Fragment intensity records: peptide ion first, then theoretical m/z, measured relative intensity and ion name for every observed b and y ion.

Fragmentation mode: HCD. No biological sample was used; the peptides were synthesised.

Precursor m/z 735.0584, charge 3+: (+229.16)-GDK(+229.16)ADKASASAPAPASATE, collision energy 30
mz[148.060]=7 [y1+]
mz[249.108]=23 [y2+]
mz[407.177]=2 [y4+]
mz[575.267]=20 [y6+]
mz[616.356]=2 [b8++]
mz[651.875]=5 [b9++]
mz[695.391]=6 [b10++]
mz[730.909]=45 [b11++]
mz[743.357]=8 [y8+]
mz[779.435]=8 [b12++]
mz[814.954]=100 [b13++]
mz[898.999]=16 [b15++]
mz[942.515]=8 [b16++]
mz[978.034]=14 [b17++]

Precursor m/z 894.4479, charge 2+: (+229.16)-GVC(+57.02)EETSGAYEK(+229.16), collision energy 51
mz[287.192]=100 [b1+]
mz[376.276]=21 [y1+]
mz[386.260]=41 [b2+]
mz[505.318]=7 [y2+]
mz[546.291]=26 [b3+]
mz[668.382]=3 [y3+]
mz[675.333]=21 [b4+]
mz[739.419]=1 [y4+]
mz[796.440]=1 [y5+]
mz[804.376]=12 [b5+]
mz[905.424]=4 [b6+]
mz[992.456]=2 [b7+]
mz[1049.477]=2 [b8+]

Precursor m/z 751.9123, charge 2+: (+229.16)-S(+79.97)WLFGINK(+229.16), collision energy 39
mz[376.276]=71 [y1+]
mz[397.169]=45 [b1+]
mz[490.319]=100 [y2+]
mz[583.248]=2 [b2+]
mz[603.403]=27 [y3+]
mz[660.424]=94 [y4+]
mz[696.332]=9 [b3+]
mz[807.493]=84 [y5+]
mz[843.400]=5 [b4+]
mz[900.422]=2 [b5+]
mz[920.577]=29 [y6+]
mz[1106.656]=14 [y7+]

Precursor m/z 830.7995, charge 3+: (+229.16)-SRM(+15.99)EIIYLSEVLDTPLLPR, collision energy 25
mz[272.172]=33 [y2+]
mz[569.810]=17 [b7++]
mz[595.393]=50 [y5+]
mz[626.352]=50 [b8++]
mz[669.868]=17 [b9++]
mz[696.440]=67 [y6+]
mz[734.389]=67 [b10++]
mz[783.924]=100 [b11++]
mz[811.467]=67 [y7+]
mz[840.466]=67 [b12++]
mz[897.979]=83 [b13++]
mz[924.551]=67 [y8+]
mz[948.503]=50 [b14++]
mz[1023.620]=33 [y9+]
mz[1110.113]=33 [b17++]
mz[1239.694]=33 [y11+]

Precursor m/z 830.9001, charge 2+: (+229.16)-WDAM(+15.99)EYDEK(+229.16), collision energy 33
mz[376.276]=39 [y1+]
mz[416.250]=32 [b1+]
mz[505.318]=100 [y2+]
mz[531.276]=90 [b2+]
mz[602.314]=23 [b3+]
mz[620.345]=18 [y3+]
mz[749.349]=4 [b4+]
mz[783.409]=24 [y4+]
mz[878.392]=6 [b5+]
mz[912.451]=15 [y5+]
mz[1041.455]=4 [b6+]
mz[1059.487]=3 [y6+]
mz[1130.524]=7 [y7+]
mz[1156.482]=9 [b7+]
mz[1245.551]=4 [y8+]

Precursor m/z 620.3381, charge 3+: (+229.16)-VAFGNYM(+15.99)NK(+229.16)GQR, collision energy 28
mz[175.119]=100 [y1+]
mz[303.178]=4 [y2+]
mz[329.239]=70 [b1+]
mz[359.232]=13 [y4++]
mz[360.199]=17 [y3+]
mz[400.276]=42 [b2+]
mz[416.254]=18 [y5++]
mz[604.366]=18 [b4+]
mz[656.835]=8 [y9++]
mz[718.409]=49 [b5+]
mz[730.369]=8 [y10++]
mz[750.408]=10 [b9++]
mz[765.888]=23 [y11++]
mz[842.948]=23 [b11++]
mz[881.472]=10 [b6+]